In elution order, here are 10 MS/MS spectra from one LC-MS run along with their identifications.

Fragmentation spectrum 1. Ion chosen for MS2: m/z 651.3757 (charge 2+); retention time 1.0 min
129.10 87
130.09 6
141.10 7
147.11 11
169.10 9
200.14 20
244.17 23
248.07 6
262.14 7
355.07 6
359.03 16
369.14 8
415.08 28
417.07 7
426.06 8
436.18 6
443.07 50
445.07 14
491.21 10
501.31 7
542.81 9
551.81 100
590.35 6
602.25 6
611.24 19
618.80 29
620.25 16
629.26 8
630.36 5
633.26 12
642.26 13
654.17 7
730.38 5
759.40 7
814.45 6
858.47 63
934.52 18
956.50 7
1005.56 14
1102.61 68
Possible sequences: {"AKPAGSTVTVKDK": "99%"}
Observed mass: 1300.737 Da
Interpreted peaks: 147.11 (y_1), 262.14 (y_2), 590.35 (y_5), 934.52 (y_9), 1005.56 (y_10), 1102.61 (y_11), 551.81 (y_11 2+), 200.14 (b_2), 129.10 (y_1-H2O), 130.09 (y_1-NH3), 542.81 (y_11-H2O 2+)

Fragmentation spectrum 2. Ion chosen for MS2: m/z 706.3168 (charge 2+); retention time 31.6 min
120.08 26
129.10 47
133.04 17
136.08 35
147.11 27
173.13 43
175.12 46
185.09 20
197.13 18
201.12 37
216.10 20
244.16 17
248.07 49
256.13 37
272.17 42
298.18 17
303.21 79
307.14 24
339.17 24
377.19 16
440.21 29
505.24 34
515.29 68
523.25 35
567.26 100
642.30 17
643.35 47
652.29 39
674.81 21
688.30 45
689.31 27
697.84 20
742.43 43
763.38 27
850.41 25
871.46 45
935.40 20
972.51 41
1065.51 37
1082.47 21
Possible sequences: {"TVEFSADAC(cam)QQR": "90%"}
Observed mass: 1410.619 Da
Interpreted peaks: 175.12 (y_1), 935.40 (y_8), 1082.47 (y_9), 201.12 (b_2), 173.13 (a_2), 120.08 (immonium F), 133.04 (immonium C(cam))

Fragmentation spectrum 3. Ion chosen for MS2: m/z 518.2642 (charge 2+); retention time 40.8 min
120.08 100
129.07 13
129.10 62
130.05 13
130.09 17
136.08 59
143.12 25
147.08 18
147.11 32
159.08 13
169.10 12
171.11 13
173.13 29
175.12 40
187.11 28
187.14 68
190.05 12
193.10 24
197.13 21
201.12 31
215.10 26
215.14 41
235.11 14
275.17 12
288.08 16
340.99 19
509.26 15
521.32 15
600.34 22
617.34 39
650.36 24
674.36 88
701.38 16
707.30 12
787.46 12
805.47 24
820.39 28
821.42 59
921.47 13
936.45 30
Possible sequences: {"VDFGGGSQLR": "99%"}
Observed mass: 1034.514 Da
Interpreted peaks: 175.12 (y_1), 617.34 (y_6), 674.36 (y_7), 821.42 (y_8), 936.45 (y_9), 215.10 (b_2), 187.11 (a_2), 509.26 (precursor-H2O 2+), 120.08 (immonium F)

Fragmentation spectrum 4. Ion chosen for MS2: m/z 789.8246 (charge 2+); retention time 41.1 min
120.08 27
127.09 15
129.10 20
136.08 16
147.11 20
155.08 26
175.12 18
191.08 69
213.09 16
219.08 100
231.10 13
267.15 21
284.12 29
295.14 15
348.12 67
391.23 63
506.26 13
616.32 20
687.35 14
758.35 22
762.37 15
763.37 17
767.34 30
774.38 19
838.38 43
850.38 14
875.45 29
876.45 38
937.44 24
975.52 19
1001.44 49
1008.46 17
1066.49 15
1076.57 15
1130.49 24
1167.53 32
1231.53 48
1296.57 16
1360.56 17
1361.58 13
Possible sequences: {"M(ox)AETEYANM(ox)DPFK": "99%"}
Observed mass: 1577.635 Da
Interpreted peaks: 147.11 (y_1), 391.23 (y_3), 506.26 (y_4), 767.34 (y_6), 838.38 (y_7), 1001.44 (y_8), 1130.49 (y_9), 1231.53 (y_10), 219.08 (b_2), 348.12 (b_3), 129.10 (y_1-H2O), 774.38 (y_7-CH4SO), 937.44 (y_8-CH4SO), 1066.49 (y_9-CH4SO), 1167.53 (y_10-CH4SO), 155.08 (b_2-CH4SO), 284.12 (b_3-CH4SO), 191.08 (a_2), 213.09 (internal DP), 231.10 (internal ET), 120.08 (immonium F), 136.08 (immonium Y)

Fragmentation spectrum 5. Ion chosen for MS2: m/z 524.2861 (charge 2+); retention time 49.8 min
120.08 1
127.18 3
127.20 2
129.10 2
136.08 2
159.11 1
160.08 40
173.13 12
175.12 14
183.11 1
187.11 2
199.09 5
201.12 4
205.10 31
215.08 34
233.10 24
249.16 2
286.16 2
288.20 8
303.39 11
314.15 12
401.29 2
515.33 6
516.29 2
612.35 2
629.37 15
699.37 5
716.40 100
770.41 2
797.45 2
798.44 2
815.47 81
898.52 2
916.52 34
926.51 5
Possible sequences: {"MTVSNNILR": "99%"}
Observed mass: 1046.558 Da
Interpreted peaks: 175.12 (y_1), 288.20 (y_2), 401.29 (y_3), 515.33 (y_4), 629.37 (y_5), 716.40 (y_6), 815.47 (y_7), 916.52 (y_8), 233.10 (b_2), 612.35 (y_5-NH3), 699.37 (y_6-NH3), 798.44 (y_7-NH3), 215.08 (b_2-H2O), 314.15 (b_3-H2O), 205.10 (a_2), 159.11 (internal VS-CO), 173.13 (internal TV-CO), 183.11 (internal TV-H2O), 187.11 (internal VS), 201.12 (internal TV)

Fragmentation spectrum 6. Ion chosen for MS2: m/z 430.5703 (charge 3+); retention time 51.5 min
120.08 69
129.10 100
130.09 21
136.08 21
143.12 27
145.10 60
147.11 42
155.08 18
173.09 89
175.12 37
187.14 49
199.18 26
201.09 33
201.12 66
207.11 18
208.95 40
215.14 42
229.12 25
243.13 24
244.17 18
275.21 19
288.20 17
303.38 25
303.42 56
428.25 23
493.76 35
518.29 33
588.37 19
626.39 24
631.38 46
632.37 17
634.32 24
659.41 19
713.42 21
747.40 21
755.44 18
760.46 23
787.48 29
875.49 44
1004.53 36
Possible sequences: {"ATIEDTAEAIKK": "99%"}
Observed mass: 1288.689 Da
Interpreted peaks: 147.11 (y_1), 275.21 (y_2), 588.37 (y_5), 659.41 (y_6), 760.46 (y_7), 875.49 (y_8), 1004.53 (y_9), 173.09 (b_2), 129.10 (y_1-H2O), 130.09 (y_1-NH3), 493.76 (y_9-H2O 2+), 155.08 (b_2-H2O), 145.10 (a_2)

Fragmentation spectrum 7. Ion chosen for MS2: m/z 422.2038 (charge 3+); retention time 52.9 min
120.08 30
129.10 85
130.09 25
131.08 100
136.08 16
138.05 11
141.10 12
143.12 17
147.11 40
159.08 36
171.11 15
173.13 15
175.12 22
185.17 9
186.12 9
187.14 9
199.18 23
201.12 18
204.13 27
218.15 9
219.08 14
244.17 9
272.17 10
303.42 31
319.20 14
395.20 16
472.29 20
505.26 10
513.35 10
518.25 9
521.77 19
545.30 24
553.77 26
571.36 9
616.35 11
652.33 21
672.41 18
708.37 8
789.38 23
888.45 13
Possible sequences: {"SAAM(ox)VHFADTAK": "99%"}
Observed mass: 1263.590 Da
Interpreted peaks: 147.11 (y_1), 218.15 (y_2), 319.20 (y_3), 505.26 (y_5), 652.33 (y_6), 789.38 (y_7), 395.20 (y_7 2+), 888.45 (y_8), 518.25 (y_9 2+), 553.77 (y_10 2+), 159.08 (b_2), 129.10 (y_1-H2O), 130.09 (y_1-NH3), 201.12 (y_2-NH3), 521.77 (y_10-CH4SO 2+), 131.08 (a_2), 219.08 (internal AM(ox)), 120.08 (immonium F)

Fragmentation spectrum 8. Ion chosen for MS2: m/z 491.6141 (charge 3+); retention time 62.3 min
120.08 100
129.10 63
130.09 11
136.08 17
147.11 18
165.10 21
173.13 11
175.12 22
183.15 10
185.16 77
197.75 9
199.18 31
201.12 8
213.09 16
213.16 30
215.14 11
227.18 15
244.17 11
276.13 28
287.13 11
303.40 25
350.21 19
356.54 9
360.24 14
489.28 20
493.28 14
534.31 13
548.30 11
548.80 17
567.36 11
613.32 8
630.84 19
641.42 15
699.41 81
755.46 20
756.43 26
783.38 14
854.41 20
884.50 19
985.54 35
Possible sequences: {"LVFQTGQPIEGKR": "99%"}
Observed mass: 1471.820 Da
Interpreted peaks: 175.12 (y_1), 360.24 (y_3), 489.28 (y_4), 699.41 (y_6), 350.21 (y_6 2+), 884.50 (y_8), 985.54 (y_9), 493.28 (y_9 2+), 630.84 (y_11 2+), 213.16 (b_2), 548.30 (y_10-H2O 2+), 548.80 (y_10-NH3 2+), 185.16 (a_2), 276.13 (internal FQ), 287.13 (internal QTG), 120.08 (immonium F)

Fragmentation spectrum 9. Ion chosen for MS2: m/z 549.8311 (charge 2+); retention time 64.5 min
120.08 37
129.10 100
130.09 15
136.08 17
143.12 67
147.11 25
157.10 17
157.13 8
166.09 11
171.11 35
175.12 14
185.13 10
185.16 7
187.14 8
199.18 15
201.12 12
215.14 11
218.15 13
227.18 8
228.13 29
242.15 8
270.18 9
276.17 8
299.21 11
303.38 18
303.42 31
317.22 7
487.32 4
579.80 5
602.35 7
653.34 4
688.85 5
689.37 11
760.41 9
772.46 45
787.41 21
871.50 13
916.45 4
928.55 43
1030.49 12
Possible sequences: {"AVGVGIDNLIK": "99%"}
Observed mass: 1097.648 Da
Interpreted peaks: 147.11 (y_1), 487.32 (y_4), 602.35 (y_5), 772.46 (y_7), 928.55 (y_9), 171.11 (b_2), 228.13 (b_3), 129.10 (y_1-H2O), 130.09 (y_1-NH3), 143.12 (a_2)
Further peaks fit a co-eluting peptide: VGLAFKNEPNC(cam)VVAK (3+, m/z 549.30): 157.10 (b_2), 218.15 (y_2), 270.18 (b_3), 317.22 (y_3), 787.41 (y_7), 1030.49 (y_9)

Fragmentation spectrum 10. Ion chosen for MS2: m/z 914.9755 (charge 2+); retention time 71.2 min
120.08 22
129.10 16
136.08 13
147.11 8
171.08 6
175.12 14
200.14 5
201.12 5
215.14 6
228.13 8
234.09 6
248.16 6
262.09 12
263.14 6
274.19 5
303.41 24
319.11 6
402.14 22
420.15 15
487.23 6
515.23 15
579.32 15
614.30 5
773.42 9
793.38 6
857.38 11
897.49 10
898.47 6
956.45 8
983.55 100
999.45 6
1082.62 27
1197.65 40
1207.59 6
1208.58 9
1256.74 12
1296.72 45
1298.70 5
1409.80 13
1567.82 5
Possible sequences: {"C(cam)TGTIVDVPIGEELLGR": "99%"}
Observed mass: 1827.936 Da
Interpreted peaks: 175.12 (y_1), 983.55 (y_9), 1082.62 (y_10), 1197.65 (y_11), 1296.72 (y_12), 1409.80 (y_13), 262.09 (b_2), 319.11 (b_3), 420.15 (b_4), 402.14 (b_4-H2O), 515.23 (b_5-H2O), 614.30 (b_6-H2O), 234.09 (a_2), 215.14 (internal TI)

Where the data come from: The peptides result from digestion with trypsin. Fragmentation method: HCD.